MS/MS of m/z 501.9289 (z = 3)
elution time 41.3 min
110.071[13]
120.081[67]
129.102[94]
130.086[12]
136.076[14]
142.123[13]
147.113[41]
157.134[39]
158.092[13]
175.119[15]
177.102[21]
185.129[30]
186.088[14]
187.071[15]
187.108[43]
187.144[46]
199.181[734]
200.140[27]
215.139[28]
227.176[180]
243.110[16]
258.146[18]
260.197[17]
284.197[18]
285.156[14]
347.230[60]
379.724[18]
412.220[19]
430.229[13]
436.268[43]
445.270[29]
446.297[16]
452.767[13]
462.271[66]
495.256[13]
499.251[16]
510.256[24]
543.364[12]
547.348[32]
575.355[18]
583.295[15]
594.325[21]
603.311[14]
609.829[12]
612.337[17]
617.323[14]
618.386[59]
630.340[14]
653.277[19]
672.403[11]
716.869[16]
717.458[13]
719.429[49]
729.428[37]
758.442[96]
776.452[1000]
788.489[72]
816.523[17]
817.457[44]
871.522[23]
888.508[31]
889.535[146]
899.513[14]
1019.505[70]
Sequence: AN(deam)VAKPGLVDDFEK - likely, 80%
Labelled peaks: 147.113 y_1, 653.277 y_5, 1019.505 y_9, 510.256 y_9++, 716.869 y_13++, 187.071 b_2, 129.102 y_1-H2O, 130.086 y_1-NH3, 258.146 a_3, 120.081 imm. F

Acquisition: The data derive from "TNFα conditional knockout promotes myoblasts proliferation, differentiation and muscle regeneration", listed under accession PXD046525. Species sampled: Mus musculus. Sample conditions: material: primary myoblasts; genotype: floxed control (Tnf flox); time: 2 days differentiation; extract: cytoplasmic protein fraction. The protease used was trypsin. Spectra were acquired by HCD fragmentation; the instrument was Orbitrap Exploris 480.